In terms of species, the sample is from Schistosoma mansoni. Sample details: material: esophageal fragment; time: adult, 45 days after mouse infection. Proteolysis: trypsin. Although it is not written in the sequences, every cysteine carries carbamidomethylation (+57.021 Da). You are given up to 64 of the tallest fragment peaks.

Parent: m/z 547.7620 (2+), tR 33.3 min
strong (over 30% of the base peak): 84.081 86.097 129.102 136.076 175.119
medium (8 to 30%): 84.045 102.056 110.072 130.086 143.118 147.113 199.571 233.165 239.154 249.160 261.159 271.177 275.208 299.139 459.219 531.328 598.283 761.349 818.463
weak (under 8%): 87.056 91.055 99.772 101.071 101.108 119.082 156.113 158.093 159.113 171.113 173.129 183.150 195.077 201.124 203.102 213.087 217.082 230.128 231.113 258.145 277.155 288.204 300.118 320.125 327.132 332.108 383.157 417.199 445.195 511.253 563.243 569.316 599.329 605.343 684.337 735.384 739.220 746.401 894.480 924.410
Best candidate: GLYYSSYNK (confidence 0.99)
Elemental formula: C51H71N11O16 | Precursor error: +1.3 ppm
Peak assignments:
84.08	immonium K-17
86.10	immonium L/I
87.06	immonium N
101.11	immonium K
129.10	y1-18
130.09	y1-17
136.08	immonium Y
143.12	a2
147.11	y1
171.11	b2
261.16	y2
511.25	y4
598.28	y5
761.35	y6
924.41	y7